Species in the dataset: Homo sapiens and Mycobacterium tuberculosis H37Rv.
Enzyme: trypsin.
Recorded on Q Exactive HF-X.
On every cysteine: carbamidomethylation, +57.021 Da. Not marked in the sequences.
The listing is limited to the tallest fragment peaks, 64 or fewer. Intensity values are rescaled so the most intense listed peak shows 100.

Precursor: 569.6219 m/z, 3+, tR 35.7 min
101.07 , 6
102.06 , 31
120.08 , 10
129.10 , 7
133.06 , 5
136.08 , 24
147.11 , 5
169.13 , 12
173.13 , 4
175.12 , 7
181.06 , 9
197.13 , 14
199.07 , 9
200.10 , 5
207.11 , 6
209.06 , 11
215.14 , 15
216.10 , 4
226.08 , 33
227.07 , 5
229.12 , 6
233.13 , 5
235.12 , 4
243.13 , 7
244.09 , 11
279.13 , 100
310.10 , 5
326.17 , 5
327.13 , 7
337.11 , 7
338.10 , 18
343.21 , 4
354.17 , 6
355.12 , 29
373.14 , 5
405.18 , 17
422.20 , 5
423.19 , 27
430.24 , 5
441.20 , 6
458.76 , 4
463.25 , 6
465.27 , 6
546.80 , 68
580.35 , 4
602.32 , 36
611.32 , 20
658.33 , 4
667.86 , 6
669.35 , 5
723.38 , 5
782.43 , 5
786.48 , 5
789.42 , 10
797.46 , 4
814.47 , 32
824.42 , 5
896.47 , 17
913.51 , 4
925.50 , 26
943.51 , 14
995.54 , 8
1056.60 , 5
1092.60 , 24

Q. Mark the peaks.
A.
- y2, 279.13
- y5, 669.35
- y6, 782.43
- y7, 896.47
- y8, 995.54
- y9, 1092.60
- y9++, 546.80
- y10++, 611.32
- y11++, 667.86
- b2, 244.09
- b3, 373.14
- y10-H2O++, 602.32
- y12-H2O++, 723.38
- b2-H2O, 226.08
- b2-NH3, 227.07
- b3-H2O, 355.12
- a1, 102.06
- a2, 216.10
- internal PV-CO, 169.13
- internal PV, 197.13
- internal EI-CO, 215.14
- internal PH, 235.12
- internal EI, 243.13
- internal EPV, 326.17
- internal PVNIR, 580.35
- immonium Y, 136.08

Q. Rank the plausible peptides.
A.
1) ENEIEPVNIRPHPY (confident, 99%)